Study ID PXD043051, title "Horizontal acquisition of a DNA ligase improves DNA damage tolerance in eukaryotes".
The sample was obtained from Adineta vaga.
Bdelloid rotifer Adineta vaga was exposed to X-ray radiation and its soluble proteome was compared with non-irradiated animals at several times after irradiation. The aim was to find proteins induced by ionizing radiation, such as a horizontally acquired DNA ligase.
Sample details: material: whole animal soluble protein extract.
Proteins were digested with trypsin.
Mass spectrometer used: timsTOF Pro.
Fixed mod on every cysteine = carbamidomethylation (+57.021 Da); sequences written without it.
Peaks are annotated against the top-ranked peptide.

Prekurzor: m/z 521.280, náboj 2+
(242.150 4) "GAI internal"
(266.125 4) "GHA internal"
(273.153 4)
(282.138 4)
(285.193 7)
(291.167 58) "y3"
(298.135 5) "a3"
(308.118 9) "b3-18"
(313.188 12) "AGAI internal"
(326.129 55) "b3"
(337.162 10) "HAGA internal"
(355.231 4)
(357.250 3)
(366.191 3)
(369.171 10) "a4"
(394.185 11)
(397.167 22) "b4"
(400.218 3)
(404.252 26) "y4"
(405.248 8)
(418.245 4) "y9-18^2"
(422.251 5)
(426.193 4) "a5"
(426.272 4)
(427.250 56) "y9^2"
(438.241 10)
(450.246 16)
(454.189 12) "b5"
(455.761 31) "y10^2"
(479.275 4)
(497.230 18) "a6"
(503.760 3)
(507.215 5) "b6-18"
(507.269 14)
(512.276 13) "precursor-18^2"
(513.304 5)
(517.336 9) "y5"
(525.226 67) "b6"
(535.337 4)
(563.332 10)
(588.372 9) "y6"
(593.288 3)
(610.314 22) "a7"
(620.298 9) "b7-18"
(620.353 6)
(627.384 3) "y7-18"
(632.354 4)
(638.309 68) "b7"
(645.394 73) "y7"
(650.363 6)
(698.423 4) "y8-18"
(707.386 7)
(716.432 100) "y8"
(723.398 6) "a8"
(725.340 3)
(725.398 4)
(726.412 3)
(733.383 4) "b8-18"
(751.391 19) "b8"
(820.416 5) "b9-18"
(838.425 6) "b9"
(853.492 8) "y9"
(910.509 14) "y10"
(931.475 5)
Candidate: MGHAGAIISGK
Estimated confidence: 99%
Mods: none | Elemental formula: C44H76N14O13S